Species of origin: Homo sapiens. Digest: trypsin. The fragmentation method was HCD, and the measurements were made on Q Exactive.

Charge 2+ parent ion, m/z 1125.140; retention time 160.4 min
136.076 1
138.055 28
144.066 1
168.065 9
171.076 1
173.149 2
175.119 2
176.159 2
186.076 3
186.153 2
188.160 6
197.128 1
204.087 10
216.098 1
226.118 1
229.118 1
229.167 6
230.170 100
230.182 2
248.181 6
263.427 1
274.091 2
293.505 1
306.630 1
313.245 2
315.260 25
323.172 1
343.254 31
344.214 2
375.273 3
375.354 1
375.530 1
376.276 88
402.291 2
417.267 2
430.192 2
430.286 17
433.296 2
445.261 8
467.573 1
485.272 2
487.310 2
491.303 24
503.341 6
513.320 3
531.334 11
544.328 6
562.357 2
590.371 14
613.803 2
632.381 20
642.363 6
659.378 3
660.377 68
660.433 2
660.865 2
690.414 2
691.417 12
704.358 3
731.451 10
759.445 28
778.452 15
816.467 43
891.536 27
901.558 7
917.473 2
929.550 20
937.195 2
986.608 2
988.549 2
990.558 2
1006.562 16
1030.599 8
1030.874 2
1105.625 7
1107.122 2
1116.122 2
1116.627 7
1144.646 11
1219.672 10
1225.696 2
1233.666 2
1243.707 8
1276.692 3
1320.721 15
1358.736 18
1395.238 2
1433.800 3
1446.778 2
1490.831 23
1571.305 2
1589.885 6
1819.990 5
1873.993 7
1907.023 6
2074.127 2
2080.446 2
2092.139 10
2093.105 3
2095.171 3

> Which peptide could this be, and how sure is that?
[TMT6plex]-ISTEVGITNVDLSTVDK[TMT6plex]
How sure: 99%

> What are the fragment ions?
230.170 [tag ion]; 376.276 [y1]; 660.377 [b4]; 816.467 [b6]; 343.254 [b1]; 759.445 [b5]; 891.536 [y6]; 315.260 [a1]; 491.303 [y2]; 1490.831 [y12]; 929.550 [b7]; 632.381 [a4]; 1358.736 [b11]; 430.286 [b2]; 1006.562 [y7]; 778.452 [y5]; 1320.721 [y10]; 590.371 [y3]; 691.417 [y4]; 1144.646 [b9]; 531.334 [b3]; 731.451 [a5]; 1219.672 [y9]; 1243.707 [b10]; 1030.599 [b8]; 901.558 [a7]; 1873.993 [b16]; 1116.627 [prec-NH3^2+]; 1105.625 [y8]; 1589.885 [y13]; 642.363 [b4-H2O]; 1907.023 [y16]; 503.341 [a3]; 1819.990 [y15]; 513.320 [b3-H2O]; 1433.800 [y11]; 402.291 [a2]; 988.549 [y7-H2O]; 660.865 [y10^2+]; 430.192 [TNVD internal]; 1225.696 [b10-H2O]; 1116.122 [prec-H2O^2+]; 216.098 [TN internal]; 229.118 [EV internal]

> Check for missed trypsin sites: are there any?
There are none.

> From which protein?
Dolichyl-diphosphooligosaccharide--protein glycosyltransferase subunit 2 (RPN2, P04844), residues 369 to 385.

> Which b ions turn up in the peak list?
b1, b2, b3, b4, b5, b6, b7, b8, b9, b10, b11 and b16.

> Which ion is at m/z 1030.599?
Identity of m/z 1030.599: b8 - the first 8 residues (ISTEVGIT), charge 1+.